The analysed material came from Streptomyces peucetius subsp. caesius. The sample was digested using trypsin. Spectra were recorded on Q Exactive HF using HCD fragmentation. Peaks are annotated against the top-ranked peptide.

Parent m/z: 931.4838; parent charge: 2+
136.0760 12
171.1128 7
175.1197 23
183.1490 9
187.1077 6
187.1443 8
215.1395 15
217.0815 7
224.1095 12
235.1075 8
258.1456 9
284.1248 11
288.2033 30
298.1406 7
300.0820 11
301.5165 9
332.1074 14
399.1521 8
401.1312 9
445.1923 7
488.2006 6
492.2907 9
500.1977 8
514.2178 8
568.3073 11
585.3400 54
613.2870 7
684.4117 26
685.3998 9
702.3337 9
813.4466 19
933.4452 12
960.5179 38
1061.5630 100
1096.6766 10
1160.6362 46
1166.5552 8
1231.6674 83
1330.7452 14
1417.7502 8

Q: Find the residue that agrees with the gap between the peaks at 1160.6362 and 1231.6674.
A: The spacing comes out at 71.0312. That corresponds to alanine (A), residue mass 71.0371.

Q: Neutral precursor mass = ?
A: 1860.953 Da, i.e. (m/z − 1.00728) × 2.

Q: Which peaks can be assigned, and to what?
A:
171.1128 → VA internal
175.1197 → y1+
187.1077 → SV internal
187.1443 → a2+
215.1395 → b2+
217.0815 → TD internal
258.1456 → SVA internal
288.2033 → y2+
298.1406 → PAE internal
332.1074 → TDD internal
445.1923 → b4+
514.2178 → b5-H2O+
568.3073 → y5-NH3+
585.3400 → y5+
613.2870 → b6-H2O+
684.4117 → y6+
702.3337 → b7+
813.4466 → y7+
960.5179 → y8+
1061.5630 → y9+
1160.6362 → y10+
1231.6674 → y11+
1330.7452 → y12+
1417.7502 → y13+

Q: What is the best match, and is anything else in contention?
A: LTDDSVAVTFEVPAELR
P(correct): 99%
Runners-up: none close

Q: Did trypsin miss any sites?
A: It has none.

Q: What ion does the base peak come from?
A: The ion observed at m/z 1061.5630 is y9+. It represents the last 9 residues (TFEVPAELR), charge 1+.